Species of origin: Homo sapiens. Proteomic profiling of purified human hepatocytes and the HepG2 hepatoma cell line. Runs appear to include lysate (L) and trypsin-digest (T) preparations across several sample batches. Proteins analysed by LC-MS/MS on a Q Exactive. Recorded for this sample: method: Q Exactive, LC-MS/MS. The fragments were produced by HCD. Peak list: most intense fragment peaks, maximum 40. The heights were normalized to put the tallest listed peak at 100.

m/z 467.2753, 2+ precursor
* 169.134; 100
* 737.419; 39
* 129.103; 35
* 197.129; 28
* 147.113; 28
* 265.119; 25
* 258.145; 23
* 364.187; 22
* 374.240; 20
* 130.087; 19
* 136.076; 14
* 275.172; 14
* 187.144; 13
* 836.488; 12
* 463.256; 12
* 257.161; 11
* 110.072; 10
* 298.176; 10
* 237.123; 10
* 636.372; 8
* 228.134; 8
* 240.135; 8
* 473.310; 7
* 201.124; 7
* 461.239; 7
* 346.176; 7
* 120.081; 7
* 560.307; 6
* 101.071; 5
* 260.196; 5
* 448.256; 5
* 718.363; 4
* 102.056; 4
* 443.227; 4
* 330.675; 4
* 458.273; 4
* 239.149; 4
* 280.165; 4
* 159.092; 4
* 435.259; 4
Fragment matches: 147.113: y1 +K; 275.172: y2 +Q; 374.240: y3 +V; 473.310: y4 +V; 636.372: y5 +Y; 737.419: y6 +T; 836.488: y7 +V; 197.129: b2 +PV; 298.176: b3 +T; 461.239: b4 +Y; 560.307: b5 +V; 129.103: y1-H2O; 130.087: y1-NH3; 257.161: y2-H2O; 258.145: y2-NH3; 280.165: b3-H2O; 443.227: b4-H2O; 169.134: a2; 458.273: prec-H2O^2+; 201.124: int VT; 228.134: int VQ; 237.123: int TY-CO; 265.119: int TY; 346.176: int VTY-H2O; 364.187: int VTY; 463.256: int VTYV; 101.071: imm. Q; 136.076: imm. Y
Sequence: PVTYVVQK
Confidence: 99%
Mods: none; Calculated mass: 932.5331 Da; Precursor error: +3.1 ppm; Explained intensity: 87%; Backbone bonds with an ion: 7 of 7; Protein: ATP-binding cassette sub-family C member 3 (ABCC3, O15438)